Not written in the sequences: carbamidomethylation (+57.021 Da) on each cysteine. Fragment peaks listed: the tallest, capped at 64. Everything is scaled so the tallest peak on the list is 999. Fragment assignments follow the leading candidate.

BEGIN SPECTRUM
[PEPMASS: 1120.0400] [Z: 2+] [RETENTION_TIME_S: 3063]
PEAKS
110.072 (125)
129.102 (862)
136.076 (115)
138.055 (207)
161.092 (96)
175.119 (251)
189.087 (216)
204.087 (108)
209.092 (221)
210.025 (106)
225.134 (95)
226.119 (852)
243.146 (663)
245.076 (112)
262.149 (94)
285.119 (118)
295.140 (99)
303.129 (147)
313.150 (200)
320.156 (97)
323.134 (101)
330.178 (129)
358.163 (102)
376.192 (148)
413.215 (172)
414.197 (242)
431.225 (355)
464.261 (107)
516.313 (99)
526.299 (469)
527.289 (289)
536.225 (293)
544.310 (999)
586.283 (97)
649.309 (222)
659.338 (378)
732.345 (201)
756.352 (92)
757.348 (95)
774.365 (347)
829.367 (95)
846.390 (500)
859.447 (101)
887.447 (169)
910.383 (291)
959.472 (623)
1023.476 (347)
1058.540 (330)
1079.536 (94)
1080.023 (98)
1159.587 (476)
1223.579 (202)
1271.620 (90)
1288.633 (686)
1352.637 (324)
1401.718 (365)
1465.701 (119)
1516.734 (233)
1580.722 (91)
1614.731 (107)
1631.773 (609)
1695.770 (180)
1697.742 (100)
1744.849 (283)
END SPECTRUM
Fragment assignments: 175.119 [y_1]; 262.149 [y_2]; 376.192 [y_3]; 536.225 [y_4]; 649.309 [y_5]; 910.383 [y_7]; 1023.476 [y_8]; 1223.579 [y_10]; 1352.637 [y_11]; 1465.701 [y_12]; 1580.722 [y_13]; 1695.770 [y_14]; 189.087 [b_2]; 303.129 [b_3]; 431.225 [b_4]; 544.310 [b_5]; 659.338 [b_6]; 774.365 [b_7]; 887.447 [b_8]; 732.345 [y_6-CH4SO]; 846.390 [y_7-CH4SO]; 959.472 [y_8-CH4SO]; 1058.540 [y_9-CH4SO]; 1159.587 [y_10-CH4SO]; 1288.633 [y_11-CH4SO]; 1401.718 [y_12-CH4SO]; 1516.734 [y_13-CH4SO]; 1631.773 [y_14-CH4SO]; 1744.849 [y_15-CH4SO]; 285.119 [b_3-H2O]; 413.215 [b_4-H2O]; 414.197 [b_4-NH3]; 526.299 [b_5-H2O]; 527.289 [b_5-NH3]; 756.352 [b_7-H2O]; 757.348 [b_7-NH3]; 161.092 [a_2]; 516.313 [a_5]; 859.447 [a_8]; 243.146 [NK internal]; 330.178 [SNK internal]; 358.163 [DIE internal]
Peptide matches:
1. TSNKIDDIETVINM(ox)LCNSR - 99%
Modifications: oxidation on M14
Matched intensity: 75%
Protein match: Sperm equatorial segment protein 1 (SPESP1, Q6UW49)
Protein positions: 289-307
Protein's organism: Homo sapiens
Order not fixed by the main ion series: T1-S2, T10-V11, N13-M14

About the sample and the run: Organism(s): Homo sapiens. Conditions of this sample: material: ejaculated spermatozoa. Peptides were produced with trypsin as the protease. Fragmentation type: HCD.